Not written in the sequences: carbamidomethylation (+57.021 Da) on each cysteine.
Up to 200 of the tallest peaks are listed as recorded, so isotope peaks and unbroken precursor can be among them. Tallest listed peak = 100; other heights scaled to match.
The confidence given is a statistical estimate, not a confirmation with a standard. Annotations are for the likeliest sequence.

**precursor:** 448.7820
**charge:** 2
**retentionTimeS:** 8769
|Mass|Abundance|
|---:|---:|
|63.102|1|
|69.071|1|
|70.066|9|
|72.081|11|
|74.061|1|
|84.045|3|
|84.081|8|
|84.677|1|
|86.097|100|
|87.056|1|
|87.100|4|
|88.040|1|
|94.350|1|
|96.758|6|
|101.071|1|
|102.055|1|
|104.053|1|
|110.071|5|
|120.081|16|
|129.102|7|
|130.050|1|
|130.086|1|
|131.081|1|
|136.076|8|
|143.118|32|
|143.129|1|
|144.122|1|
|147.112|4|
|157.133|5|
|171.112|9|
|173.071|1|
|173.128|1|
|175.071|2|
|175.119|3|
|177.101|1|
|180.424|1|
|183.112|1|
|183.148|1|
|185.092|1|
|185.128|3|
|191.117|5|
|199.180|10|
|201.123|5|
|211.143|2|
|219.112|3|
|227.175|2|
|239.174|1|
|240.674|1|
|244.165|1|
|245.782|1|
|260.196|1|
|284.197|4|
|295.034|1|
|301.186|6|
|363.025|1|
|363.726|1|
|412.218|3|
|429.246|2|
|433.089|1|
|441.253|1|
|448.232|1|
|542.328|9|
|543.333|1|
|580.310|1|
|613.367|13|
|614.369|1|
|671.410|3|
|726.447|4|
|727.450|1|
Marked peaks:
70.066 → imm P
84.045 → imm Q-NH3
84.081 → imm K-NH3
86.097 → imm L/I
87.100 → imm L/I M+1
101.071 → imm Q
129.102 → y1-H2O
130.086 → y1-NH3
143.118 → a2
144.122 → a2 M+1
147.112 → y1
157.133 → int. LA-CO
171.112 → b2
185.128 → int. LA
199.180 → int. LL-CO
227.175 → int. LL
244.165 → y2
284.197 → b3
301.186 → y3
363.726 → y7 2+
412.218 → y4-NH3
429.246 → y4
542.328 → y5
543.333 → y5 M+1
613.367 → y6
614.369 → y6 M+1
726.447 → y7
727.450 → y7 M+1
Plausible peptides:
  GLLALQGPK 0.99
Modified residues: none | Molecular formula: C41H73N11O11 | Calculated mass: 895.5491 Da | Cleavages seen: 7 of 8 | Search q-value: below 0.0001 | From protein: Aminomethyltransferase (TRIADDRAFT_18436, B3RL84) | Protein positions: 148-156 | Neutral mass: 895.549 Da | Order taken from the database: G1-L2

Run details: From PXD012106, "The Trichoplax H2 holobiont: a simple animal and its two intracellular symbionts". Species of origin: Trichoplax sp. H2. Sample details: material: whole animals. Enzyme used for proteolysis: trypsin. Fragmentation by HCD; spectra measured on Q Exactive.